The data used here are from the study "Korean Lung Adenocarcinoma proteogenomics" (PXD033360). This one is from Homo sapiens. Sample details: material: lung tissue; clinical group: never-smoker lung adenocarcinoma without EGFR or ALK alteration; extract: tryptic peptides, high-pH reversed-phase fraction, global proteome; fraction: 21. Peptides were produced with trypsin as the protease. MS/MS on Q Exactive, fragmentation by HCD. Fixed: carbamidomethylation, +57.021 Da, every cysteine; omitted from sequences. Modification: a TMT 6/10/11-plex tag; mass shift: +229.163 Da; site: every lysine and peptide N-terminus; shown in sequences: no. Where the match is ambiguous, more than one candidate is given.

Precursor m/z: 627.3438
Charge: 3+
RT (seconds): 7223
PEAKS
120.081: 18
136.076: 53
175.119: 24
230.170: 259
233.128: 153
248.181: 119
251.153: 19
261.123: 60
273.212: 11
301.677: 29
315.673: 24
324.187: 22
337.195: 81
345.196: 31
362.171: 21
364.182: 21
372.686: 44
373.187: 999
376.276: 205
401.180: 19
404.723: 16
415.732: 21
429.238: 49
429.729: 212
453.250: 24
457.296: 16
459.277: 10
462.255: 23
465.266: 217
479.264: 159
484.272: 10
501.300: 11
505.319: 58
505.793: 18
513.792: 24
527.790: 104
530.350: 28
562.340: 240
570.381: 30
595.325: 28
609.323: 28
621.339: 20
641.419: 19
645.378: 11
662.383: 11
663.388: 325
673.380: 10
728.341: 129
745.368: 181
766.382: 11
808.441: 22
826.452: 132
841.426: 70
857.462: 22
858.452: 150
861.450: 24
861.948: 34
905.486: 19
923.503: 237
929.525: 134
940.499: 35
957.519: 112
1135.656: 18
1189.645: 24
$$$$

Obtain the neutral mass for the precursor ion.
1879.010 Da = 3 × (m/z − 1.00728).

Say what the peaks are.
b4 2+ at 373.187; y4 at 663.388; cleaved tag at 230.170; y3 at 562.340; y6 at 923.503; b5 2+ at 429.729; y1 at 376.276; b4 at 745.368; b6 2+ at 479.264; int. PY-CO at 233.128; b5 at 858.452; a6 at 929.525; y5 at 826.452; b4-NH3 at 728.341; b6 at 957.519; b7 2+ at 527.790; b5-NH3 at 841.426; int. PY at 261.123; y2 at 505.319; imm. Y at 136.076; b6-NH3 at 940.499; b1 at 345.196; b8 2+ at 609.323; b3 2+ at 315.673; y6-H2O 2+ at 453.250; y6 2+ at 462.255; y5-H2O at 808.441; int. PYT at 362.171; b4-H2O 2+ at 364.182; parent-H2O 3+ at 621.339; y6-H2O at 905.486; b2 2+ at 251.153; int. RED at 401.180; y8 at 1135.656; y5-H2O 2+ at 404.723; b2 at 501.300; y4-H2O at 645.378; b2-NH3 at 484.272

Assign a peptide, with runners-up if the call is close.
{"DREDLVPYTGEK": "almost certain"}

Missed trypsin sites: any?
1: after R2.

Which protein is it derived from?
Tropomodulin-1 (TMOD1, P28289), residues 80 to 91.

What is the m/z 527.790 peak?
At m/z 527.790: b7 2+, corresponding to the first 7 residues (DREDLVP), charge 2+.

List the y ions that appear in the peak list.
y1, y2, y3, y4, y5, y6 and y8.